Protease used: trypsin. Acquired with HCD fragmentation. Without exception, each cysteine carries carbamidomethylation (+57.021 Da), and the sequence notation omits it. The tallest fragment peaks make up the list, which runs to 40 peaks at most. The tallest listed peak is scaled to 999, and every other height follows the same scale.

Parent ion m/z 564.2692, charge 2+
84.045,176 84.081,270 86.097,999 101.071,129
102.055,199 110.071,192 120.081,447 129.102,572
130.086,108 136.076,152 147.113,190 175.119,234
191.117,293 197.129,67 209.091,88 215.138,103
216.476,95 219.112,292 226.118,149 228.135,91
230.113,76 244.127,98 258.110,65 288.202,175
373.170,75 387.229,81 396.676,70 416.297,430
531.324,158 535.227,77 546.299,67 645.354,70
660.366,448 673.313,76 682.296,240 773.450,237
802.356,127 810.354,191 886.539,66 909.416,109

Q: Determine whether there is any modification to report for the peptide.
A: No modifications to list.

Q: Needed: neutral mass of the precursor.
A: 1126.524 Da, calculated as (m/z − 1.00728) × 2.

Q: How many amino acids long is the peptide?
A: 9 residues long.

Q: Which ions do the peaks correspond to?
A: y(1) +R 175.119, y(4) +CAE 535.227, y(5) +F 682.296, y(6) +Q 810.354, y(7) +V 909.416, b(2) +AF 219.112, y(6)-H2O^2+ 396.676, a(2) 191.117, imm. E-H2O 84.045, imm. Q 101.071, imm. E 102.055, imm. F 120.081

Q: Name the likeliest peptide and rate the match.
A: AFVQFCAER
Confidence in the match: confident
Other possibilities: n/a
Likely also present: DKEATQELIEDLRK [z=3] - y(1) 147.113, b(2) 244.127, b(3) 373.170, y(3) 416.297, y(4) 531.324, y(5) 660.366, b(6) 673.313, y(6) 773.450, b(7) 802.356